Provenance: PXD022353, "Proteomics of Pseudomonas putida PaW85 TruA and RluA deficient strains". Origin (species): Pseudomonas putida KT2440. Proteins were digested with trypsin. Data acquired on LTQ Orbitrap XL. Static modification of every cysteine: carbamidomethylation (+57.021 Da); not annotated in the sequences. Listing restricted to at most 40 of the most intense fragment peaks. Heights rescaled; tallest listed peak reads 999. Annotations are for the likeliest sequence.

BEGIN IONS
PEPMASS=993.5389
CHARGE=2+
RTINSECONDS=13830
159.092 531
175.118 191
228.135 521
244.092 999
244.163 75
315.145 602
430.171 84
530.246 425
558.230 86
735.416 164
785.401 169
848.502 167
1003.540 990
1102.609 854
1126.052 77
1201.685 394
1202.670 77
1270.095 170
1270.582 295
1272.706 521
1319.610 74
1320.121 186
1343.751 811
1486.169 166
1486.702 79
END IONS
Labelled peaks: 175.118: y1 +R, 1003.540: y9, 1102.609: y10 +V, 1201.685: y11 +V, 1272.706: y12 +A, 1343.751: y13 +A, 530.246: b5, 785.401: b8 +IAA
Best match: LTDAEIAAVVGHEIAHALR
Confidence in the match: probable
Close rivals: none
Mods: none; Calculated mass: 1985.0694 Da; Cleavages seen: 7 of 18; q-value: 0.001; From protein: Peptidase M48 domain-containing protein (PP_0759, Q88PT9); Taxon: Pseudomonas putida; Neutral mass: 1985.063 Da